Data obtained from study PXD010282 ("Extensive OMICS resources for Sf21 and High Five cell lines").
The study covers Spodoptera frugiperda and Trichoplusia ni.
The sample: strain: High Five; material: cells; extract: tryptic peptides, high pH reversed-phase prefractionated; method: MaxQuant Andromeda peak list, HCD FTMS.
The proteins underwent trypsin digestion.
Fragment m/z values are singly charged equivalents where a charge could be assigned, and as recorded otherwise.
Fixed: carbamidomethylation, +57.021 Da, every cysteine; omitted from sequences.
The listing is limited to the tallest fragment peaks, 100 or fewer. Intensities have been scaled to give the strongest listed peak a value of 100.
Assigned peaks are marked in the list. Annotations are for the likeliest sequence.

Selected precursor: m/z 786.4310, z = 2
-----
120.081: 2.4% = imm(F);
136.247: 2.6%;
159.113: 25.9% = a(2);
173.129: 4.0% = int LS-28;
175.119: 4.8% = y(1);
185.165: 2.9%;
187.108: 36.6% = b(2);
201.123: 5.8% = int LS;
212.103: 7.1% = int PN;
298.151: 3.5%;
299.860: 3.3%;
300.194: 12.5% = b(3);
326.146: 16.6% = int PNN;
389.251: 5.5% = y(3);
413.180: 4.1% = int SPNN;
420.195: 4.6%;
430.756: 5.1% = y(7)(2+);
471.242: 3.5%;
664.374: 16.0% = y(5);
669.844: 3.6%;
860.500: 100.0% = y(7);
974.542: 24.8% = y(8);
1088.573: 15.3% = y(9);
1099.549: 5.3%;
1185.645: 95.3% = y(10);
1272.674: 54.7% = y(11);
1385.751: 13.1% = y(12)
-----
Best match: SVLSPNNPVFQLTR, 99%
Mods: none; Theoretical neutral mass: 1570.8467 Da; Precursor error: +0.4 ppm; Matched intensity: 94%; Cleavages seen: 9 of 13; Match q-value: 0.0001; Protein: Transcription termination factor 2 (LOC113504924, A0A7E5WR48); Protein's organism: Trichoplusia ni; Order taken from the database: S1-V2, P8-V9, F10-Q11, L12-T13